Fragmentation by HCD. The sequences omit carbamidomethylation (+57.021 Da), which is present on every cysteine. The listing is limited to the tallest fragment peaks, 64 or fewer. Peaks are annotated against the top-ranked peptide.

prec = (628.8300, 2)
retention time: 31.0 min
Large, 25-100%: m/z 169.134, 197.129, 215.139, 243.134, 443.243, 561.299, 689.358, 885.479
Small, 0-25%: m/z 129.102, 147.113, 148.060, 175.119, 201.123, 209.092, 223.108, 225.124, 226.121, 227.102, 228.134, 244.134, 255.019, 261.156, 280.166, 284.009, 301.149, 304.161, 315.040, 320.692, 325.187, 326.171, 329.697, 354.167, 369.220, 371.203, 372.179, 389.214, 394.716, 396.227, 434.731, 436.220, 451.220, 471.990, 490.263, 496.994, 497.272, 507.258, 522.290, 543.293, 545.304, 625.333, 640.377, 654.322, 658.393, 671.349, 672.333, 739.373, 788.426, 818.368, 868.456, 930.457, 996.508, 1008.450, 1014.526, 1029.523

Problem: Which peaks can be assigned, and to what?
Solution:
- 147.11: y1+
- 261.16: y2+
- 389.21: y3+
- 490.26: y4+
- 561.30: y5+
- 689.36: y6+
- 788.43: y7+
- 394.72: y7++
- 885.48: y8+
- 443.24: y8++
- 1014.53: y9+
- 243.13: b2+
- 372.18: b3+
- 996.51: b9+
- 129.10: y1-H2O+
- 371.20: y3-H2O+
- 543.29: y5-H2O+
- 671.35: y6-H2O+
- 672.33: y6-NH3+
- 434.73: y8-NH3++
- 225.12: b2-H2O+
- 354.17: b3-H2O+
- 451.22: b4-H2O+
- 215.14: a2+
- 169.13: internal-PV-CO
- 197.13: internal-PV
- 209.09: internal-EP-H2O
- 227.10: internal-EP
- 228.13: internal-VQ
- 301.15: internal-QAT
- 325.19: internal-PVQ
- 326.17: internal-EPV
- 396.23: internal-PVQA
- 497.27: internal-PVQAT
- 625.33: internal-PVQATQ

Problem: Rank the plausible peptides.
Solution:
- ELEPVQATQNK, near certain

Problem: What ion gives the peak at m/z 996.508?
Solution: m/z 996.508 corresponds to b9+, i.e. the first 9 residues (ELEPVQATQ), charge 1+.